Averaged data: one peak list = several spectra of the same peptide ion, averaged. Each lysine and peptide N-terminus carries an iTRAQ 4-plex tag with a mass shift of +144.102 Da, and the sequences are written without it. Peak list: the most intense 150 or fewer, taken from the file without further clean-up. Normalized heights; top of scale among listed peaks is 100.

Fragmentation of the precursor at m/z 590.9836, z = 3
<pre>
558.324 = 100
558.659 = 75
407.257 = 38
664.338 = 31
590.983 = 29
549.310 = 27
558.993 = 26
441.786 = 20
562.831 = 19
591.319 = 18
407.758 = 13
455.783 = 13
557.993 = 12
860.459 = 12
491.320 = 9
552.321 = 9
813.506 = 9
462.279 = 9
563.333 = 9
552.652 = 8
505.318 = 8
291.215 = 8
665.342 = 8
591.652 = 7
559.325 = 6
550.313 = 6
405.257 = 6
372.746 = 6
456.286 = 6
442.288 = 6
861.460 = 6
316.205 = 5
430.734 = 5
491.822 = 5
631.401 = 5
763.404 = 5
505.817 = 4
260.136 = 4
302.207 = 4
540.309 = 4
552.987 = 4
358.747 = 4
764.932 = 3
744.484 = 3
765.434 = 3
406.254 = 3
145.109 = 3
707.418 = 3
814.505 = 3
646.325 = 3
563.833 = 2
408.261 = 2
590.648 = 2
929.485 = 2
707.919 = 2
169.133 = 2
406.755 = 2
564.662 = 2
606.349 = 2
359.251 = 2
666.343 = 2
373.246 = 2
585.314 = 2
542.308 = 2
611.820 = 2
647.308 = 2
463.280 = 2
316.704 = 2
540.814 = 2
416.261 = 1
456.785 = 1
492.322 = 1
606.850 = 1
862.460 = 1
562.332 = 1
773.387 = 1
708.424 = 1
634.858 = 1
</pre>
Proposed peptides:
- DKVLS[+79.9663]PVDSGNK, probability 99%
Matched intensity: 84%
Residues the ladder does not order: K2-V3
Fragment matches: 558.32 (precursor-H3PO4+++), 558.66 (precursor-H3PO4+++ iso1), 407.26 (b5-H3PO4++), 664.34 (y5+), 590.98 (precursor+++), 549.31 (y4+), 558.99 (precursor-H3PO4+++ iso2), 562.83 (b8-H3PO4++), 591.32 (precursor+++ iso1), 407.76 (b5-H3PO4++ iso1), 455.78 (b6-H3PO4++), 860.46 (y7+), 813.51 (b5-H3PO4+), 462.28 (y3+), 563.33 (b8-H3PO4++ iso1), 505.32 (b7-H3PO4++), 291.22 (y1+), 665.34 (y5+ iso1), 591.65 (precursor+++ iso2), 559.33 (precursor-H3PO4+++ iso3), 550.31 (y4+ iso1), 405.26 (y2+), 372.75 (b4++), 456.29 (b6-H3PO4++ iso1), 861.46 (y7+ iso1), 316.21 (b3++), 430.73 (y7++), 631.40 (b3+), 763.40 (y6+), 505.82 (b7-H3PO4++ iso1), 260.14 (b1+), 744.48 (b4+), 406.25 (y2+ iso1), 145.11 (cleaved tag), 707.42 (y11-H3PO4++), 814.51 (b5-H3PO4+ iso1), 646.33 (y5-H2O+), 563.83 (b8-H3PO4++ iso2), 408.26 (b5-H3PO4++ iso2), 929.49 (y8-H3PO4+), 707.92 (y11-H3PO4++ iso1), 606.35 (b9-H3PO4++), 666.34 (y5+ iso2), 373.25 (b4++ iso1), 611.82 (b8++), 647.31 (y5-NH3+), 463.28 (y3+ iso1), 316.70 (b3++ iso1), 456.79 (b6-H3PO4++ iso2), 606.85 (b9-H3PO4++ iso1), 862.46 (y7+ iso2), 708.42 (y11-H3PO4++ iso2), 634.86 (b10-H3PO4++)

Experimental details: The analysed material came from Plasmodium falciparum. Fragmentation method: HCD.